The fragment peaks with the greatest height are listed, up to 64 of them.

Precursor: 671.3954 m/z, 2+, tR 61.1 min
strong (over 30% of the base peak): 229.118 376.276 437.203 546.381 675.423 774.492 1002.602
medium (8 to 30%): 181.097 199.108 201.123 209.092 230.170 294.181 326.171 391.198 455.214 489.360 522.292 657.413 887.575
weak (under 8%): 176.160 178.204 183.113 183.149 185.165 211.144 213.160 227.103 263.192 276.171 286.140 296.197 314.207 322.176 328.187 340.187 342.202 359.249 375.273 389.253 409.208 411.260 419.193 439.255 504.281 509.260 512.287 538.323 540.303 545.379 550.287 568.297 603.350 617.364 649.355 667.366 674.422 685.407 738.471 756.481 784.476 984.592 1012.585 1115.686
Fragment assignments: 183.149 -> int. PI-CO, 185.165 -> int. IV-CO, 199.108 -> a2, 201.123 -> int. ID-CO, 209.092 -> b2-H2O, 211.144 -> int. PI, 213.160 -> int. IV, 227.103 -> b2, 229.118 -> int. ID, 230.170 -> tag ion, 286.140 -> int. VEG, 322.176 -> b3-H2O, 326.171 -> int. PID, 328.187 -> int. DIV, 340.187 -> b3, 342.202 -> int. IDI, 359.249 -> y1-NH3, 376.276 -> y1, 437.203 -> b4-H2O, 439.255 -> int. PIDI, 455.214 -> b4, 489.360 -> y2, 538.323 -> int. PIDIV, 540.303 -> a5, 546.381 -> y3, 550.287 -> b5-H2O, 568.297 -> b5, 649.355 -> b6-H2O, 657.413 -> y4-H2O, 667.366 -> b6, 675.423 -> y4, 756.481 -> y5-H2O, 774.492 -> y5, 887.575 -> y6, 984.592 -> y7-H2O, 1002.602 -> y7, 1115.686 -> y8
Peptide call: EPIDIVEGIK[TMT6plex] [99%]
Chemical formula: C58[13C]4H105N12[15N]O19 | Error: +0.6 ppm | Share of listed intensity explained: 86% | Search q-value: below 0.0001 | Organism: Mus musculus | Residues whose order the peaks leave open: E1-P2

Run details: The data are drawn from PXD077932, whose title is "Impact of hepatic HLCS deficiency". In terms of species, the sample is from Mus musculus. Conditions of this sample: run type: fraction series; material: liver; genotype: Hlcs floxed; time: 24 h fasted; tmt mix: eGFP-injected control and iCre-injected Hlcs liver knockout; fraction: 22. The peptides come from proteins digested with trypsin. MS/MS on Orbitrap Fusion Lumos, fragmentation by HCD.